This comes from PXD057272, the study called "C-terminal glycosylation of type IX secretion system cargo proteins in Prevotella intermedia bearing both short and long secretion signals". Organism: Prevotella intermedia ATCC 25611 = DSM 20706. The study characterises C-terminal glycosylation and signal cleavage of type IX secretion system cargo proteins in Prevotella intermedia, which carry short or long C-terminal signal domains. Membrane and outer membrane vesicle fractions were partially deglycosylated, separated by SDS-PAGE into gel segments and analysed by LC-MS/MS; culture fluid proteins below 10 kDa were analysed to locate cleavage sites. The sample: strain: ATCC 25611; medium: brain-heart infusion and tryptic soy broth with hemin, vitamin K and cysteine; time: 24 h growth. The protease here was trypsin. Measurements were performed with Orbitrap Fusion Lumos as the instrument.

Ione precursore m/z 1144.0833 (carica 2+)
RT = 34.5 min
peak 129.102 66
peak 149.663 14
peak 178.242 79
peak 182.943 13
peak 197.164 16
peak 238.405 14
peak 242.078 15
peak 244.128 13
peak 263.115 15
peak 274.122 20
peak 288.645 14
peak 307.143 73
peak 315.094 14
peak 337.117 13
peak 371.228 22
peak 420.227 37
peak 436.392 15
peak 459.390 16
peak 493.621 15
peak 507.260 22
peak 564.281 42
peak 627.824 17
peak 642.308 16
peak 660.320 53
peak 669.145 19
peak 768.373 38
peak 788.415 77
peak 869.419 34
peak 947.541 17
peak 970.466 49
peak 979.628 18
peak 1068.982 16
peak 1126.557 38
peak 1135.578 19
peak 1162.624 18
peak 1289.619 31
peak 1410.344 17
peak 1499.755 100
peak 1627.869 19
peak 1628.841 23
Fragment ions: {"129.102": "y(1)-18", "244.128": "DK internal", "274.122": "LC[Carbamidomethyl] internal", "307.143": "y(2)", "371.228": "b(3)", "420.227": "y(3)", "507.260": "y(4)", "564.281": "y(5)", "642.308": "b(6)-18", "660.320": "b(6)", "768.373": "y(7)", "788.415": "b(7)", "869.419": "y(8)", "970.466": "y(9)", "1126.557": "y(11)", "1135.578": "precursor-17^2", "1289.619": "y(12)", "1499.755": "y(14)"}
Leading candidate: KIESSDKPIYGVTTGFGSLC[Carbamidomethyl]K
Estimated probability: 99%
Calculated monoisotopic mass: 2286.1566 Da; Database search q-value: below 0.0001; Measured neutral mass: 2286.152 Da